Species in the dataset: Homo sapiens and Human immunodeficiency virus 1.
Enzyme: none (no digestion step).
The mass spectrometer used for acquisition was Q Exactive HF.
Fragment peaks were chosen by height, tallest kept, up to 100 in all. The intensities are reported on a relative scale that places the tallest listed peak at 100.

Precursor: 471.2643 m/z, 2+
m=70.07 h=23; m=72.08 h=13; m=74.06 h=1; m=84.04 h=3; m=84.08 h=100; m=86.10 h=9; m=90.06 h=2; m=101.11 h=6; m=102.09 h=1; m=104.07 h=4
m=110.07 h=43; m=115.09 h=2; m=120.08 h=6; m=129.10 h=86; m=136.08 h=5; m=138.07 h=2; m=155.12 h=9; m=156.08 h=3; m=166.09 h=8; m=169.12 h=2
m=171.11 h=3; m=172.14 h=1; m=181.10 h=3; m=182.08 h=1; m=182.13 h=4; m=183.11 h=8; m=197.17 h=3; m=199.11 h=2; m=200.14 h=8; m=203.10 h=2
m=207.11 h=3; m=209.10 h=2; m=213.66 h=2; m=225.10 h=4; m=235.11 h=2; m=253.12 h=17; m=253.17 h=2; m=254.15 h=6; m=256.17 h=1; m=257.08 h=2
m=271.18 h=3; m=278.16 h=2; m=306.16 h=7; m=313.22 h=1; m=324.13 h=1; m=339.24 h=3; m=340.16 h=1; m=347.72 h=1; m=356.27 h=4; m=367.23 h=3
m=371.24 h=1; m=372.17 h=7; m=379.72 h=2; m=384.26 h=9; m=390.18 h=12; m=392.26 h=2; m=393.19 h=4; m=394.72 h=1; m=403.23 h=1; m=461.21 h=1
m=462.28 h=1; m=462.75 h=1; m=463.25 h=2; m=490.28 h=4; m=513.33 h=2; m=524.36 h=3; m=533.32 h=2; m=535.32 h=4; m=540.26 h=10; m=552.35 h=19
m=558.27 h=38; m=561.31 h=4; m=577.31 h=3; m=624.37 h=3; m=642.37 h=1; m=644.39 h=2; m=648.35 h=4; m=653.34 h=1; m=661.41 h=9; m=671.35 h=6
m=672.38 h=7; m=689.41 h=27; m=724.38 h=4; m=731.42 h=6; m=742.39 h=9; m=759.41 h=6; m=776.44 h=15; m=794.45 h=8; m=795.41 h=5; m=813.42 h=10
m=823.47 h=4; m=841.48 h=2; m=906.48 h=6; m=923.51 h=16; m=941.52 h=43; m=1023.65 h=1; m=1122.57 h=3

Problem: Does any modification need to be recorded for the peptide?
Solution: The answer is no.

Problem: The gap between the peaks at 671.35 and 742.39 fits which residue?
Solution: The spacing comes out at 71.04. That corresponds to alanine (A), residue mass 71.04.

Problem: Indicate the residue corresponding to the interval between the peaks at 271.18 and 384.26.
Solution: The spacing comes out at 113.08. That corresponds to leucine or isoleucine (L/I), residue mass 113.08.

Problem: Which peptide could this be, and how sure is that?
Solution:
  KAALPAHSF: 99%

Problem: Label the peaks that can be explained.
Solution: {"166.09": "y1 +F", "253.12": "y2 +S", "390.18": "y3 +H", "461.21": "y4 +A", "558.27": "y5 +P", "671.35": "y6 +L", "742.39": "y7 +A", "813.42": "y8 +A", "200.14": "b2 +KA", "271.18": "b3 +A", "384.26": "b4 +L", "552.35": "b6 +PA", "689.41": "b7 +H", "776.44": "b8 +S", "235.11": "y2-H2O", "372.17": "y3-H2O", "540.26": "y5-H2O", "653.34": "y6-H2O", "724.38": "y7-H2O", "795.41": "y8-H2O", "182.13": "b2-H2O", "183.11": "b2-NH3", "253.17": "b3-H2O", "254.15": "b3-NH3", "367.23": "b4-NH3", "535.32": "b6-NH3", "672.38": "b7-NH3", "759.41": "b8-NH3", "379.72": "b8-H2O 2+", "101.11": "a1", "172.14": "a2", "356.27": "a4", "524.36": "a6", "661.41": "a7", "462.75": "prec-NH3 2+", "941.52": "prec", "209.10": "internal-AH", "225.10": "internal-HS", "256.17": "internal-AAL", "306.16": "internal-PAH", "393.19": "internal-PAHS", "70.07": "imm. P", "84.08": "imm. K-NH3", "86.10": "imm. L/I", "110.07": "imm. H", "120.08": "imm. F"}

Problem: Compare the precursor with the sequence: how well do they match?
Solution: The calculated m/z equals 471.2638; accordingly, the error equals +1.1 ppm.

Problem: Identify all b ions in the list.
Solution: b2, b3, b4, b6, b7 and b8.

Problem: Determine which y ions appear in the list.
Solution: y1, y2, y3, y4, y5, y6, y7 and y8.